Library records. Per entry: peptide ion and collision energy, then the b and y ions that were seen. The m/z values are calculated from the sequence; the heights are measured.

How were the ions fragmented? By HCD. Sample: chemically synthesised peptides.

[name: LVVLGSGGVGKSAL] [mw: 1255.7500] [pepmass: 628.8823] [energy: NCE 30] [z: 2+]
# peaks
132.102 5 = y1
203.139 4 = y2
213.160 100 = b2
290.171 1 = y3
312.228 60 = b3
418.266 5 = y4
425.312 5 = b4
473.272 3 = y11(2+)
475.287 19 = y5
482.334 2 = b5
522.806 4 = y12(2+)
569.366 1 = b6
574.356 3 = y6
631.377 7 = y7
688.399 15 = y8
775.431 15 = y9
782.477 2 = b9
832.452 62 = y10
945.536 32 = y11
1044.605 22 = y12
1054.625 2 = b12
1125.663 2 = b13
1143.673 2 = y13

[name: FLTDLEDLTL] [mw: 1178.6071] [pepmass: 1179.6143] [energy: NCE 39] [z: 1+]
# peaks
132.102 2 = y1
261.160 100 = b2
362.207 22 = b3
477.234 43 = b4
590.318 8 = b5
719.361 2 = b6
834.388 2 = b7

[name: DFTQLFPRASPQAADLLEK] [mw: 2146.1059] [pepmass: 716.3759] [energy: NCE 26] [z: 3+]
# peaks
147.113 6 = y1
263.103 32 = b2
276.155 3 = y2
364.150 11 = b3
492.209 11 = b4
492.772 15 = y9(2+)
502.324 3 = y4
605.293 13 = b5
617.350 8 = y5
688.388 8 = y6
698.383 67 = y13(2+)
752.361 6 = b6
759.425 7 = y7
771.917 100 = y14(2+)
828.459 88 = y15(2+)
892.489 38 = y16(2+)
943.013 37 = y17(2+)
984.536 9 = y9
1001.007 4 = b18(2+)
1163.584 6 = b10

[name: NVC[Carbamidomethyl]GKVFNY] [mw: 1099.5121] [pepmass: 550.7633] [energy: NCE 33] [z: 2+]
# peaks
182.081 38 = y1
214.119 54 = b2
296.124 21 = y2
364.192 4 = y6(2+)
374.149 19 = b3
431.171 3 = b4
443.193 9 = y3
444.208 5 = y7(2+)
493.742 2 = y8(2+)
559.266 7 = b5
658.334 20 = b6
670.356 11 = y5
727.377 42 = y6
805.403 14 = b7
887.408 100 = y7
919.445 7 = b8

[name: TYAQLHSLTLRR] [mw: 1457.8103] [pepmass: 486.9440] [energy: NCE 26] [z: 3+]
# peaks
175.119 4 = y1
265.118 10 = b2
336.155 2 = b3
373.238 2 = y6(2+)
441.767 7 = y7(2+)
498.309 10 = y8(2+)
562.338 18 = y9(2+)
597.857 100 = y10(2+)
679.389 11 = y11(2+)

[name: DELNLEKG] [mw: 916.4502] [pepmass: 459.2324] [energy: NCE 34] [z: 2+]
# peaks
204.134 57 = y2
245.077 100 = b2
333.177 25 = y3
337.198 1 = y6(2+)
358.161 8 = b3
446.261 24 = y4
472.204 4 = b4
560.304 40 = y5
585.288 2 = b5
673.388 37 = y6

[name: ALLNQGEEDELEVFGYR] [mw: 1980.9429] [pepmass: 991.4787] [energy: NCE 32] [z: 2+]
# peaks
175.119 26 = y1
185.128 87 = b2
298.213 32 = b3
338.182 14 = y2
395.204 75 = y3
412.255 22 = b4
540.314 17 = b5
542.272 100 = y4
597.336 3 = b6
641.341 60 = y5
726.378 2 = b7
770.383 49 = y6
785.855 2 = y13(2+)
842.876 2 = y14(2+)
883.467 39 = y7
1012.510 37 = y8
1099.490 2 = b10
1127.537 45 = y9
1256.579 50 = y10
1385.622 22 = y11
1442.643 97 = y12
1570.702 15 = y13
1684.745 20 = y14
1797.829 3 = y15